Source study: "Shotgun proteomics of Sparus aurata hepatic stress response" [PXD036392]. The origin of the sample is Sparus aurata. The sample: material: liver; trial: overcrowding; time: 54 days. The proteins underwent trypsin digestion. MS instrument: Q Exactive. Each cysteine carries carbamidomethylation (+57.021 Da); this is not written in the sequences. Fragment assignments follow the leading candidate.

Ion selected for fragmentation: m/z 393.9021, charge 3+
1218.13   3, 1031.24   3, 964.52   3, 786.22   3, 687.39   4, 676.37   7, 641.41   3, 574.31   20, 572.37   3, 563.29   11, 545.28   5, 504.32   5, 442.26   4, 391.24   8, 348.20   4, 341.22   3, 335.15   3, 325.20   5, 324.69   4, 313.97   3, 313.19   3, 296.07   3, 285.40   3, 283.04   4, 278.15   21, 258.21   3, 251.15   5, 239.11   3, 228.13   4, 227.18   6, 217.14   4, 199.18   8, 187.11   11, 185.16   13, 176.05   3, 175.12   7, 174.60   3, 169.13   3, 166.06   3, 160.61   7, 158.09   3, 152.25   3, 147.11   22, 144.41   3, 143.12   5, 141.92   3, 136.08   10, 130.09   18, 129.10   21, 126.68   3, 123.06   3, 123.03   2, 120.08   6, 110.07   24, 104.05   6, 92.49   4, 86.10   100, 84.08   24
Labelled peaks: 147.11 -> y1 +K | 278.15 -> y2 +M | 391.24 -> y3 +I | 504.32 -> y4 +I | 348.20 -> b3 +PLH | 174.60 -> b3++ | 563.29 -> b6 +TGG | 676.37 -> b7 +I | 129.10 -> y1-H2O | 130.09 -> y1-NH3 | 545.28 -> b6-H2O | 199.18 -> int II-CO | 227.18 -> int II | 228.13 -> int GGI | 239.11 -> int HT | 251.15 -> int LH | 341.22 -> int GGII | 84.08 -> imm(K-NH3) | 86.10 -> imm(L/I) | 104.05 -> imm(M) | 110.07 -> imm(H)
Best hit: PLHTGGIIIMK
Posterior probability: 99%
Modified residues: none
Calculated monoisotopic mass: 1178.6846 Da
Mass error: -0.1 ppm
Matched intensity: 65%
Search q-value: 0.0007
Protein: 26S proteasome non-ATPase regulatory subunit 1 (PSMD1, A0A671Z475)
Location: 942-952
Organism: Sparus aurata
Measured neutral mass: 1178.684 Da
Residues the ladder does not order: P1-H3, T4-G6